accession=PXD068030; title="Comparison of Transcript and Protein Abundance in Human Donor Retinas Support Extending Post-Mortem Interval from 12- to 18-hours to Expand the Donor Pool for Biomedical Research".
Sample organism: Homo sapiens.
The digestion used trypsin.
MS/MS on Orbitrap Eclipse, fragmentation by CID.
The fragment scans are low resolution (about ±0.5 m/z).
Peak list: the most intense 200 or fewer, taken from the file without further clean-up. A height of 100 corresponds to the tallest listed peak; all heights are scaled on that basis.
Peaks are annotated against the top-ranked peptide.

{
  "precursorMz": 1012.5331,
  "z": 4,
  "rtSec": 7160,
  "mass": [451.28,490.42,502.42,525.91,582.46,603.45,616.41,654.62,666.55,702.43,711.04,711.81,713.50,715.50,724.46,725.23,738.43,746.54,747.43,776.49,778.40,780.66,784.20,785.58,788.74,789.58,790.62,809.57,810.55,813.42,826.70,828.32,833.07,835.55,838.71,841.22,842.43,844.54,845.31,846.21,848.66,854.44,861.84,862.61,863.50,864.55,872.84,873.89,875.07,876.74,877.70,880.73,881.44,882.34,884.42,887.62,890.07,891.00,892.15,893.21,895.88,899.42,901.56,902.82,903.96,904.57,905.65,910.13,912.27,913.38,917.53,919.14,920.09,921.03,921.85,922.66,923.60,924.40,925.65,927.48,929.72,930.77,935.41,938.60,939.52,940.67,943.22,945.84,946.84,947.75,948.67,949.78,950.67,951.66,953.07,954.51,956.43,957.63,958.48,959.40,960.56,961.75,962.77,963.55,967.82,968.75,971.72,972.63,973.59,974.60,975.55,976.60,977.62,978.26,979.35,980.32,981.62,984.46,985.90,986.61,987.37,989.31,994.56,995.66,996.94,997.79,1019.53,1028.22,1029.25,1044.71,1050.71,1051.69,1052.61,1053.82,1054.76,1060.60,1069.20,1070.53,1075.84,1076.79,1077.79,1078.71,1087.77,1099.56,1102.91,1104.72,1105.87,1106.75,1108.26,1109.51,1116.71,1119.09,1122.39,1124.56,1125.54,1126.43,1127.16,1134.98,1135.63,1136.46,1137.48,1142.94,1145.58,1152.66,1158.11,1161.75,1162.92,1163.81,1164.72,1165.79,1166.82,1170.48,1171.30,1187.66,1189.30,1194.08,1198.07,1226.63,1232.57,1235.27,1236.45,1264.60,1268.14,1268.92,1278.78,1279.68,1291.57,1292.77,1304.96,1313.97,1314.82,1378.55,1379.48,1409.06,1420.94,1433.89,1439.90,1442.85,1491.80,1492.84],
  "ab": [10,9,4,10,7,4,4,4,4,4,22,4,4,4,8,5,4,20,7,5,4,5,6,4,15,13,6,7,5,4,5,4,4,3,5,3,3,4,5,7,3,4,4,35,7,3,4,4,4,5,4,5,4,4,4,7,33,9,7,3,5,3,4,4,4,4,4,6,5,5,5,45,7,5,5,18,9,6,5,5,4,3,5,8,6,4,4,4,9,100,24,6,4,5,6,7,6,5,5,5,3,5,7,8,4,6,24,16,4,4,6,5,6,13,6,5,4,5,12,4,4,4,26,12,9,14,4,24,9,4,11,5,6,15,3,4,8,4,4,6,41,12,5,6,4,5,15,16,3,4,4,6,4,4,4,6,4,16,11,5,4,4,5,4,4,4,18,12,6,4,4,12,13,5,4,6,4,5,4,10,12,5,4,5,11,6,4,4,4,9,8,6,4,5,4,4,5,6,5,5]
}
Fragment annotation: 451.28 y1, 738.43 b4, 862.61 y12 2+, 890.07 b15 2+, 919.14 y13 2+, 922.66 b6, 923.60 b6 13C, 947.75 y14 2+, 971.72 b16 2+, 1028.22 b17 2+, 1050.71 b8, 1051.69 b8 13C, 1053.82 y16 2+, 1077.79 b18 2+, 1116.71 y7, 1134.98 y17 2+, 1162.92 b20 2+, 1170.48 y18 2+, 1235.27 y19 2+, 1236.45 b21 2+, 1278.78 y20 2+, 1313.97 y21 2+, 1491.80 b12, 1492.84 b12 13C
Peptide call: (+304.21)-FQSAAIGALQEASEAYLVGLFEDTN(+0.98)LC(+57.02)AIHAK(+304.21) - fair
Neutral mass: 4046.103 Da